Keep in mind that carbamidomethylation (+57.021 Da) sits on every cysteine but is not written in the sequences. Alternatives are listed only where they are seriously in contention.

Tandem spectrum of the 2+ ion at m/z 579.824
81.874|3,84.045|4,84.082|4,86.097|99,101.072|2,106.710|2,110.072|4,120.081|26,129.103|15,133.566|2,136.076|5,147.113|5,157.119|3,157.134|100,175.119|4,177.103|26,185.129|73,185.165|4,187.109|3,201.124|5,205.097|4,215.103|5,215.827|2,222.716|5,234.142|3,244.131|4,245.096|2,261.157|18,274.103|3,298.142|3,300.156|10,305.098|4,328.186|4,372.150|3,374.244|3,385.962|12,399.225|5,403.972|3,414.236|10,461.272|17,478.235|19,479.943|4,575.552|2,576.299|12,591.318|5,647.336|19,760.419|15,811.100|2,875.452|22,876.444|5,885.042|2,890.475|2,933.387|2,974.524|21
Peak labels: 84.08 is imm K-NH3 | 86.10 is imm L/I | 129.10 is y1-H2O | 147.11 is y1 | 157.13 is a2 | 185.13 is b2 | 187.11 is int VD-CO | 201.12 is int SL | 215.10 is int VD | 244.13 is y2-NH3 | 261.16 is y2 | 274.10 is int ADS | 300.16 is int DLA | 328.19 is int IVD | 374.24 is y3 | 399.23 is b4 | 461.27 is y4 | 576.30 is y5 | 647.34 is y6 | 760.42 is y7 | 875.45 is y8 | 974.52 is y9
Best candidate: AIVDLADSLNK (99%)
Modified residues: none
Elemental formula: C50H87N13O18
Monoisotopic mass: 1157.6292 Da
Bonds covered: 9 of 10
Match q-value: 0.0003
Source protein: RNA polymerase II subunit A C-terminal domain phosphatase SSU72 (SMACR_02845, A0A8S8ZUZ0)
Residues: 204-214

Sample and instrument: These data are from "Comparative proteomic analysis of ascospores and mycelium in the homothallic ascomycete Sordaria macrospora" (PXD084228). The material is from Sordaria macrospora. Mycelium (liquid SWG, 4 days) or ascospores (solid SWG, 9-12 days) ground in liquid nitrogen, lysed; 12% SDS-PAGE lanes cut into 6 slices, in-gel digestion, C18 STAGE tips; nanoLC C18 on Q Exactive HF, data-dependent top-10 HCD. The sample: genotype: wild type; medium: SWG medium. The digest was prepared with trypsin. Recorded with HCD fragmentation (instrument: Q Exactive HF).